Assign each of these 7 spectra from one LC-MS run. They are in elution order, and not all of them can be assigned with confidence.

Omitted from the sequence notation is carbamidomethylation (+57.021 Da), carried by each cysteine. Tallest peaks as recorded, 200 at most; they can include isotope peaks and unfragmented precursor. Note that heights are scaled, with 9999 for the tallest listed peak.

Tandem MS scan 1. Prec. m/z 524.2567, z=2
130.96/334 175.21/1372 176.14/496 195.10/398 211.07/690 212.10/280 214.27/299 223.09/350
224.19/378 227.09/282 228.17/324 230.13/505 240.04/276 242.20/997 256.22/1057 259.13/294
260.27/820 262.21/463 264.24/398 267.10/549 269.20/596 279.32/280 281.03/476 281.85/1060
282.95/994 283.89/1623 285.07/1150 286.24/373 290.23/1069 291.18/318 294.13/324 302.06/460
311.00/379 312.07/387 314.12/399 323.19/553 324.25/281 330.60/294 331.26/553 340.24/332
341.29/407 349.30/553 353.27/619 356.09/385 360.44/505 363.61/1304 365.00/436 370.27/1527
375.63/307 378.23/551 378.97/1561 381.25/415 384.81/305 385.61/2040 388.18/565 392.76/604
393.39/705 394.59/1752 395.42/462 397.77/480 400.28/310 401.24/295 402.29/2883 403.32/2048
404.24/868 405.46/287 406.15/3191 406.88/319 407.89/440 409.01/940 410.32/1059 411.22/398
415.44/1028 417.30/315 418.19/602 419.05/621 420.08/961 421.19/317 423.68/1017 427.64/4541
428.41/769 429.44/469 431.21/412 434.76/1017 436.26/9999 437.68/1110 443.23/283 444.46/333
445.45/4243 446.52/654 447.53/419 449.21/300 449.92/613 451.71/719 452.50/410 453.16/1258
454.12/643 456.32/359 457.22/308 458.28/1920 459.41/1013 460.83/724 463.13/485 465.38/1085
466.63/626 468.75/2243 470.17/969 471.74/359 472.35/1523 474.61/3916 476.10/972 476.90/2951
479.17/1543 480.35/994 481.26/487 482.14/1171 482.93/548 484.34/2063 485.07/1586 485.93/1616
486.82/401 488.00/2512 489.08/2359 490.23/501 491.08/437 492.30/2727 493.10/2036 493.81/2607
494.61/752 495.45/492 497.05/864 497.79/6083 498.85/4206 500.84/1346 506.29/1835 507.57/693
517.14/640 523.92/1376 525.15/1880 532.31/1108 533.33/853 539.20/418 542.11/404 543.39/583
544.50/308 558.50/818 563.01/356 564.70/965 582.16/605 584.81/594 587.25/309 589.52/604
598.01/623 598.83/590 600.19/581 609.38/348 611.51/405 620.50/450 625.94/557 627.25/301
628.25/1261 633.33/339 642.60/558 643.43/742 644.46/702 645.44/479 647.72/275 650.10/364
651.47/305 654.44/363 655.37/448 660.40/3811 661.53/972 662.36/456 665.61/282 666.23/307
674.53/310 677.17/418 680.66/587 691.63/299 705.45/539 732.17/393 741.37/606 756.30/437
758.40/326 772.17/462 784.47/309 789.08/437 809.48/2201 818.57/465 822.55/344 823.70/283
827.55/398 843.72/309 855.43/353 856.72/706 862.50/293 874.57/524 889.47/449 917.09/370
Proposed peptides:
- TGTQQELDR (very high, 99%)
Annotated peaks:
* 445.45 = y7^2
* 660.40 = y5
* 175.21 = y1
* 628.25 = b6-NH3
* 532.31 = y4
* 290.23 = y2
* 242.20 = b3-H2O
* 661.53 = y5 iso1
* 260.27 = b3
* 388.18 = b4
* 889.47 = y7
* 758.40 = b7

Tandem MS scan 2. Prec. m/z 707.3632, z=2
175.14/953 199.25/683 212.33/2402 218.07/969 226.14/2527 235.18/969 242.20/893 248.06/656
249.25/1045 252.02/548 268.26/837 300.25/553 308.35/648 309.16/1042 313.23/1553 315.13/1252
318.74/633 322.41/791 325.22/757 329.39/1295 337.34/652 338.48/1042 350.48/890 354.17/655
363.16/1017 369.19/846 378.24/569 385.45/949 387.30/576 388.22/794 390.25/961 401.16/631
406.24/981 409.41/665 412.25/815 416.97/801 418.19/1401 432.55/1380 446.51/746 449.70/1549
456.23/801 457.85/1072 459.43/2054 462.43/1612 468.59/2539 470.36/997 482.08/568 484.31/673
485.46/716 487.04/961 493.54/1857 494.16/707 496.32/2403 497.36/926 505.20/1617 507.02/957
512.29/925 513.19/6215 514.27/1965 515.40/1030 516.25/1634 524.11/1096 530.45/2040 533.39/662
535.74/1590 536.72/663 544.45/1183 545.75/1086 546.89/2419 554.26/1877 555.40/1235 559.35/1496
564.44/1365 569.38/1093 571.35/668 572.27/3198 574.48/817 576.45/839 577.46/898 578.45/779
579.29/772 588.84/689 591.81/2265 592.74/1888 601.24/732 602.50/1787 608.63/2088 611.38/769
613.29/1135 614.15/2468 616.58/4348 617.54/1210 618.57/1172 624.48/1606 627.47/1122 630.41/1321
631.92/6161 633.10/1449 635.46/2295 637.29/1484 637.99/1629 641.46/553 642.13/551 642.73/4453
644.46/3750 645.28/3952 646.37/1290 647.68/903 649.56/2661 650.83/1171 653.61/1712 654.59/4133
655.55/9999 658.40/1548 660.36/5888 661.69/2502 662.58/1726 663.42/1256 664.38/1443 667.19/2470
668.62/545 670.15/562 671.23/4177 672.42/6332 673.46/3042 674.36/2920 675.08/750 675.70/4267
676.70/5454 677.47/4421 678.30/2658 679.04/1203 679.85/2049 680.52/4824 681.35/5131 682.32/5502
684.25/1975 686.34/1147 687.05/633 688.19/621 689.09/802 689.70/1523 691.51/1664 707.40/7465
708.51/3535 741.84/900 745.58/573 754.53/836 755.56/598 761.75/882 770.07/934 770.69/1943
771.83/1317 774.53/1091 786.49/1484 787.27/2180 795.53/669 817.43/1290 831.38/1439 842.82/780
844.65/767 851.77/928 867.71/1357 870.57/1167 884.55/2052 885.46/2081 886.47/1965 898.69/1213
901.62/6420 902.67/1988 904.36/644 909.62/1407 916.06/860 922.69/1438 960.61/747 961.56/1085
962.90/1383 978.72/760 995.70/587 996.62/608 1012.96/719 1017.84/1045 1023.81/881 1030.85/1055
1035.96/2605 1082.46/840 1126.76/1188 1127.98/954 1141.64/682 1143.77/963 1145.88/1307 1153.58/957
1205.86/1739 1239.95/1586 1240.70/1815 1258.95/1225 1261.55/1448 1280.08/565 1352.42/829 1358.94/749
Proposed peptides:
- RNLEQENQNLR (high, 90%)
Annotated peaks:
* 901.62 = y7
* 513.19 = b4
* 644.46 = y5
* 572.27 = y9^2
* 496.32 = b4-NH3
* 884.55 = b7
* 530.45 = y4
* 902.67 = y7 iso1
* 514.27 = b4 iso1
* 1143.77 = y9
* 175.14 = y1
* 497.36 = b4-NH3 iso1
* 485.46 = a4
* 387.30 = y6^2
* 641.46 = b5

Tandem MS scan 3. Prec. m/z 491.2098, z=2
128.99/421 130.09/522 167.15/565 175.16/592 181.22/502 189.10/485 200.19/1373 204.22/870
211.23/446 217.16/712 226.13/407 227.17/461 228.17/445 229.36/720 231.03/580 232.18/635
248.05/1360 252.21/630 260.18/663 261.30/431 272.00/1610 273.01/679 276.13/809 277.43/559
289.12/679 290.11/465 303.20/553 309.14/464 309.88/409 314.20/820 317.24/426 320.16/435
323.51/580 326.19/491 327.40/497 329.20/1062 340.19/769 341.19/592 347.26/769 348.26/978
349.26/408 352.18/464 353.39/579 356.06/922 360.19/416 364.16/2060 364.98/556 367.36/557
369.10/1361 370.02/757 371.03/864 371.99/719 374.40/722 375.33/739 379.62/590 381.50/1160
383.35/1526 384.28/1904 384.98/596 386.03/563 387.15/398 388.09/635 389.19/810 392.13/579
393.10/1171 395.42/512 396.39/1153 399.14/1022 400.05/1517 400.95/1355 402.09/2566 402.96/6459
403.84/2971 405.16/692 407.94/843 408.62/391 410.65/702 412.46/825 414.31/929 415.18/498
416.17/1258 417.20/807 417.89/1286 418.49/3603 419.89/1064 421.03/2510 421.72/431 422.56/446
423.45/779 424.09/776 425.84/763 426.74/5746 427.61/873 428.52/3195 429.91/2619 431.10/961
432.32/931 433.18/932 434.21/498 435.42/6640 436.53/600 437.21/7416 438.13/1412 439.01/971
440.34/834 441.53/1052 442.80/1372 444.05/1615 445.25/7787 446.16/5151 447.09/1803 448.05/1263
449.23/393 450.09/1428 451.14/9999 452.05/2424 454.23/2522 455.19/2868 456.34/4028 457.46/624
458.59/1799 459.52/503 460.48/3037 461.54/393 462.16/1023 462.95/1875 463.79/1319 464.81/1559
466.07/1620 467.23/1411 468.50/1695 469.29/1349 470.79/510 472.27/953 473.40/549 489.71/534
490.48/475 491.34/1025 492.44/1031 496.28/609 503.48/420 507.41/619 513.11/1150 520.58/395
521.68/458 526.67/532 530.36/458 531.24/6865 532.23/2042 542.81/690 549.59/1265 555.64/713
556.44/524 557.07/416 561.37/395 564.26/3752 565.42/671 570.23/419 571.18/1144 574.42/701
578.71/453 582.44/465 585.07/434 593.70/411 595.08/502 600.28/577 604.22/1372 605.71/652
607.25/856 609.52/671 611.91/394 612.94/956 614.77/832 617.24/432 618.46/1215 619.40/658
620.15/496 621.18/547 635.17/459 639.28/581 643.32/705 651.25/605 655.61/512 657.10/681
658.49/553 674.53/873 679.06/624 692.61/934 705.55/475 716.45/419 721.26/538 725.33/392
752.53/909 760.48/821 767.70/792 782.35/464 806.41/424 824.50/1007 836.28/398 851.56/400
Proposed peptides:
- EICQSCGK (high, 95%)
Annotated peaks:
* 451.14 = y4
* 531.24 = b4
* 402.96 = b3
* 426.74 = y7^2
* 452.05 = y4 iso1
* 364.16 = y3
* 532.23 = b4 iso1
* 513.11 = b4-H2O
* 204.22 = y2
* 364.98 = y3 iso1

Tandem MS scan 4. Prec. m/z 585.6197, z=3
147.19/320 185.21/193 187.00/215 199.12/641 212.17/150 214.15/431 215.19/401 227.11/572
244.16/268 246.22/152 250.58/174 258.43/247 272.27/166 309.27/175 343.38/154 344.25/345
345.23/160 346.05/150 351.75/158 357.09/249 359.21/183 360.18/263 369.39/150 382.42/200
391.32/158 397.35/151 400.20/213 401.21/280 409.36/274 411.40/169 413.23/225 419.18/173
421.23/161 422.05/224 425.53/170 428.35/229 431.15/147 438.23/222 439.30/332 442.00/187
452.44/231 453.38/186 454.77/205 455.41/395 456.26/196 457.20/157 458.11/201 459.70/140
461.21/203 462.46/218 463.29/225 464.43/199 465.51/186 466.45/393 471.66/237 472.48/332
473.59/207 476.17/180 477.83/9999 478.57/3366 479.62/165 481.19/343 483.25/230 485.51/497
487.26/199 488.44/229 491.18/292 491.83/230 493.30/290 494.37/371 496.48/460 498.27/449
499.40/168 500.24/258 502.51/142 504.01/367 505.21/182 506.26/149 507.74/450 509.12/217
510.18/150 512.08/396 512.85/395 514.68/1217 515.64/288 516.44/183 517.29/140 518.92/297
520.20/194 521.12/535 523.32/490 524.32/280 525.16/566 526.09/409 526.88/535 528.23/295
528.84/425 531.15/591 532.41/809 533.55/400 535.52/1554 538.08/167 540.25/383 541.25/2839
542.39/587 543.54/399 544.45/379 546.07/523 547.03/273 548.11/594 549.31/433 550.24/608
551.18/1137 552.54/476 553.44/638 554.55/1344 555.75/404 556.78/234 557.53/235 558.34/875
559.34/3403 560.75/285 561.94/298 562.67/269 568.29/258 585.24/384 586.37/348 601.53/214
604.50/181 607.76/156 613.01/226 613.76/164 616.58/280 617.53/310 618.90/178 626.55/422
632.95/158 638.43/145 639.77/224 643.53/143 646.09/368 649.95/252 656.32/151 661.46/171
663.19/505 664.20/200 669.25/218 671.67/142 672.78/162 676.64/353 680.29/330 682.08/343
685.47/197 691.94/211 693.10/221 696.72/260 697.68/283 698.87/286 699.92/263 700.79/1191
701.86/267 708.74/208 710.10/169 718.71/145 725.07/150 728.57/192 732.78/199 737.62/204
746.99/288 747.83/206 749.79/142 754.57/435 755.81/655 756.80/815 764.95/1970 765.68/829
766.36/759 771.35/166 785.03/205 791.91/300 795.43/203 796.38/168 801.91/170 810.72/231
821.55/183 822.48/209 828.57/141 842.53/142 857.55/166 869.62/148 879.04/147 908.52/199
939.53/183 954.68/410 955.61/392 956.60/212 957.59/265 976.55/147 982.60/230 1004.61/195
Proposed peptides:
- NEDGTWPRGPSTPNVK (very high, 99%)
Annotated peaks:
* 477.83 = y9^2
* 541.25 = y5-NH3
* 558.34 = y5
* 756.80 = y14^2
* 542.39 = y5-NH3 iso1
* 147.19 = y1
* 244.16 = b2
* 360.18 = y3

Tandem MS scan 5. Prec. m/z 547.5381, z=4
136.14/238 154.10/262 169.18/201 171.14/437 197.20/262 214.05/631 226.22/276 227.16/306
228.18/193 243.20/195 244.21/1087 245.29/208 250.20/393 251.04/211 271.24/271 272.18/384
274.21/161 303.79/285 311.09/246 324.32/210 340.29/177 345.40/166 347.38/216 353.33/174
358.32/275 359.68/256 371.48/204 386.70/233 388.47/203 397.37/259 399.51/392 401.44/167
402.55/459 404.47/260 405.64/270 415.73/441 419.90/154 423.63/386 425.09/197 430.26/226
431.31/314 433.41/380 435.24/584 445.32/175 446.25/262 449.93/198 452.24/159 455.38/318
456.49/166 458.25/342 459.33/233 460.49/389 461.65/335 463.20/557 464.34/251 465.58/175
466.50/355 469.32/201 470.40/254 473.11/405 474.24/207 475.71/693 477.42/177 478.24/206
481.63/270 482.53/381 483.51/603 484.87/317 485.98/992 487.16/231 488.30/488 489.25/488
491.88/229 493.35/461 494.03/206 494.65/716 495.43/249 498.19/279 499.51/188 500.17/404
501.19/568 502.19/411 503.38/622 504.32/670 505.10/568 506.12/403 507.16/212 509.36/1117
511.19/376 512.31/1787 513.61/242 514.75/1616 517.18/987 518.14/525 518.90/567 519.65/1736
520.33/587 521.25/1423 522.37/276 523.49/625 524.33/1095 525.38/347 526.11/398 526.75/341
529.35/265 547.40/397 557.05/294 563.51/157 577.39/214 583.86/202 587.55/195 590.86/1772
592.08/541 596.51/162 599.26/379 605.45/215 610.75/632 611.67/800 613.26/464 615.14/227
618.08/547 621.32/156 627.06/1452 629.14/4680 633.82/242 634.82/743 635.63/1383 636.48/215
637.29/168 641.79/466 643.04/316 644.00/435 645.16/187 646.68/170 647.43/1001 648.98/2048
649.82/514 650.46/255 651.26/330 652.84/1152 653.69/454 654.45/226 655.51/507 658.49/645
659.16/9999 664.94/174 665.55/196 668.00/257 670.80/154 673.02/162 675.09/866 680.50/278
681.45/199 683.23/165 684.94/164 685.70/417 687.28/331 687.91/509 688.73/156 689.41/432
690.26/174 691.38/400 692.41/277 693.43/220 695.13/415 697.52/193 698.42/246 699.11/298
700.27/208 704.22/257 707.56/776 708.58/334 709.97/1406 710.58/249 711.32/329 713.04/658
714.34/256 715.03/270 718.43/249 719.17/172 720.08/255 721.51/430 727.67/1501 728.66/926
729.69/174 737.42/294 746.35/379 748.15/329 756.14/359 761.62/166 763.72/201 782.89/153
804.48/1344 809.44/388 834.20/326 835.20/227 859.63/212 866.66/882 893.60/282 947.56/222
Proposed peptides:
- LHPRLISLYGGSM[Oxidation]EEMIPK (very low, 25%)
- other (moderate, 75%)
Annotated peaks:
* 629.14 = y11^2
* 648.98 = b17^3
* 519.65 = y9^2
* 524.33 = b14^3
* 244.21 = y2
* 504.32 = b4
* 488.30 = y4
* 746.35 = y6

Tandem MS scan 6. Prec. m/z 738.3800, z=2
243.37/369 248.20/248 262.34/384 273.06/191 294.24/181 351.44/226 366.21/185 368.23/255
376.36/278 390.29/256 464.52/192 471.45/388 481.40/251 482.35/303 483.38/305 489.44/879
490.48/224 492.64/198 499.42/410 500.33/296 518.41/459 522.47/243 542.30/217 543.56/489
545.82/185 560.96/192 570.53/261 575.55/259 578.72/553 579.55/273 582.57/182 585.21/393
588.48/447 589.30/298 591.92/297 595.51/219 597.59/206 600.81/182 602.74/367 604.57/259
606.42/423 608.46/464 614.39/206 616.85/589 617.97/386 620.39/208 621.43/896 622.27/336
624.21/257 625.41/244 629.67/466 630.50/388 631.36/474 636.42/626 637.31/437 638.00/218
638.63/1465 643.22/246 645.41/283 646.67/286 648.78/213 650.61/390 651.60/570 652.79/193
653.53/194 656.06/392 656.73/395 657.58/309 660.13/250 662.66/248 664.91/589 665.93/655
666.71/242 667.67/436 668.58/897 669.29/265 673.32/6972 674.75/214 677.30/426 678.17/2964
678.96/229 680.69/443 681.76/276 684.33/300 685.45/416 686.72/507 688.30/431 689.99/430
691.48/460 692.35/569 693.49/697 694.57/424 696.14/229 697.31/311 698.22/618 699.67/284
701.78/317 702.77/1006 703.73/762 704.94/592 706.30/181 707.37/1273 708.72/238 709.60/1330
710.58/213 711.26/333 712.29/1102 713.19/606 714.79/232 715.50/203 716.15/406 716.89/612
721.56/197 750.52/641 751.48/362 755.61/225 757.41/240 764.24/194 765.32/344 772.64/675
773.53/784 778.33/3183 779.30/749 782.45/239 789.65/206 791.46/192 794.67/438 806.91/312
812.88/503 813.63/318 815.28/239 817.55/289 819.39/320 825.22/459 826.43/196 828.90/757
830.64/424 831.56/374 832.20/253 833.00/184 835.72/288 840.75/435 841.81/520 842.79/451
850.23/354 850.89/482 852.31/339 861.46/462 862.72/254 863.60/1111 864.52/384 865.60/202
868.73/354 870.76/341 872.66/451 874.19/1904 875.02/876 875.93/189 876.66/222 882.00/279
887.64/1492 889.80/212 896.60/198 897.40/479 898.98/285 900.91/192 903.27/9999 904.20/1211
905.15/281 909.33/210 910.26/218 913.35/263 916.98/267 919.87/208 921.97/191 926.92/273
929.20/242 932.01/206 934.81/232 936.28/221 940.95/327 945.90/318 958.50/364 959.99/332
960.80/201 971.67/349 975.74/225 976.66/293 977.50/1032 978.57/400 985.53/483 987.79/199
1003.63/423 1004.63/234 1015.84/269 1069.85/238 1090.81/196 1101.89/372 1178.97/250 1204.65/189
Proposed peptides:
- SLANLNLNNM[Oxidation]LDK (high, 90%)
Annotated peaks:
* 638.63 = y11^2
* 863.60 = y7
* 977.50 = y8
* 489.44 = y8^2
* 978.57 = y8 iso1
* 864.52 = y7 iso1
* 368.23 = b4-H2O

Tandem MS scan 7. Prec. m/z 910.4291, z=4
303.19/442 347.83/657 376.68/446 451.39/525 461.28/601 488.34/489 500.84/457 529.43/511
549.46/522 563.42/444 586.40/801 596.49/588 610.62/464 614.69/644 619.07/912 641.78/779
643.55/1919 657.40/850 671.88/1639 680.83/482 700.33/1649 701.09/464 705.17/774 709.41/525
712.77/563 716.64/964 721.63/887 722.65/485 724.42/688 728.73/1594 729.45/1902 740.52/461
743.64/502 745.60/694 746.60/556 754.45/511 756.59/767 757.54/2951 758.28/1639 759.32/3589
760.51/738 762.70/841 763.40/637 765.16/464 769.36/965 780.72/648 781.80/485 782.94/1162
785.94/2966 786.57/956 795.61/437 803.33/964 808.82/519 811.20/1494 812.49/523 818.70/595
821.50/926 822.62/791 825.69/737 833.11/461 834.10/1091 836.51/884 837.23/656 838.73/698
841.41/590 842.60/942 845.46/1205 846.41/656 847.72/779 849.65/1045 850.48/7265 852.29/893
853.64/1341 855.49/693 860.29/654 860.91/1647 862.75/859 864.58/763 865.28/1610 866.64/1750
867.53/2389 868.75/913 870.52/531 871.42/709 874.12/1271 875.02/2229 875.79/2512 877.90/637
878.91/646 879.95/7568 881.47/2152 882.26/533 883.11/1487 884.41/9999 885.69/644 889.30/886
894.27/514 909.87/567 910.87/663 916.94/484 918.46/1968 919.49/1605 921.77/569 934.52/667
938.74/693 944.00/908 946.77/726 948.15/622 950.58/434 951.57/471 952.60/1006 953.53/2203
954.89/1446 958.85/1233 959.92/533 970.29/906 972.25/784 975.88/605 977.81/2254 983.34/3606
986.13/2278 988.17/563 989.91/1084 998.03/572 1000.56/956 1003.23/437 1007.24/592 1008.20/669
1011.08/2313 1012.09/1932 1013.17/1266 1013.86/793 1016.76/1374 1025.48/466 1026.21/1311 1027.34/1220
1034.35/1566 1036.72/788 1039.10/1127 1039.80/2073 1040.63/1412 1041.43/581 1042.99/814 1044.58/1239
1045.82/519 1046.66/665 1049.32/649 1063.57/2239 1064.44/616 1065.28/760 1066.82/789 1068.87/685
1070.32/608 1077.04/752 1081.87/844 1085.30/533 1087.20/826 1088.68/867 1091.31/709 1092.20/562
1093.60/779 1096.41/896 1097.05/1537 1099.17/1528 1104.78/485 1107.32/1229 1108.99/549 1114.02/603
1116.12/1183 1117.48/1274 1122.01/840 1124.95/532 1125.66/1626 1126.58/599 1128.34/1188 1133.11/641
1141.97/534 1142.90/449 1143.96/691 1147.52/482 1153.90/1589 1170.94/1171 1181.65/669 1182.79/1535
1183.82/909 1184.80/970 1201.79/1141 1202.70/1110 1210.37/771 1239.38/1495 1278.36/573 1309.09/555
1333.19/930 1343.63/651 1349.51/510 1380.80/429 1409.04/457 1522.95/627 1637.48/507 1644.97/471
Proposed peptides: none found

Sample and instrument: The material is from Homo sapiens. Sample conditions: strain: 38HK (HPV38 E6/E7-transformed keratinocytes); material: nuclear protein extract; extract: tandem affinity purification (IgG then calmodulin). The sample was digested using trypsin. Mass spectrometer: LTQ Orbitrap Elite. Fragmentation method: CID. Expect fragment mass errors of up to 0.5 m/z.